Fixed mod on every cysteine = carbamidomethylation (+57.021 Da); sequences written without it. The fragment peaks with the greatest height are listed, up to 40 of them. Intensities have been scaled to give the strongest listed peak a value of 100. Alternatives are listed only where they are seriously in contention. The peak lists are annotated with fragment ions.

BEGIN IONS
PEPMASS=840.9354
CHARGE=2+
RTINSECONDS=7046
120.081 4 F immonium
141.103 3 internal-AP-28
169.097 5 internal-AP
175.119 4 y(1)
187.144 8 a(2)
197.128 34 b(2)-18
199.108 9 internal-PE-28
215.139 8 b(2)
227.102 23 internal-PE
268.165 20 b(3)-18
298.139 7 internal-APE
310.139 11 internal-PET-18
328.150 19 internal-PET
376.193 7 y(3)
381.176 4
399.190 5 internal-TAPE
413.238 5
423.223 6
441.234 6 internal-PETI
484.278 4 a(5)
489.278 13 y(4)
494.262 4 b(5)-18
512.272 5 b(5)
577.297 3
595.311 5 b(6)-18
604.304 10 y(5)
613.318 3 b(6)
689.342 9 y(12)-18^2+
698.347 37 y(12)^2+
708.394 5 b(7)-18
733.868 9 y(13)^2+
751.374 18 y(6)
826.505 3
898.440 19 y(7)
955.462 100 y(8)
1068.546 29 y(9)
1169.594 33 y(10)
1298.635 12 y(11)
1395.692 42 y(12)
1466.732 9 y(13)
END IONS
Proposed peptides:
1. LTAPETIGFFDLSNR	firm
Modifications: none; Chemical formula: C76H117N19O24; Calculated mass: 1679.8519 Da; Precursor mass error: +2.6 ppm; Cleavages seen: 12 of 14; Neutral mass: 1679.856 Da; Stretches of unproven order: L1-T2, S13-N14

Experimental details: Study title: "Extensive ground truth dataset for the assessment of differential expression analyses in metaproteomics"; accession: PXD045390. The protein sample was treated with trypsin for digestion. Recorded with HCD fragmentation (instrument: Orbitrap Exploris 480).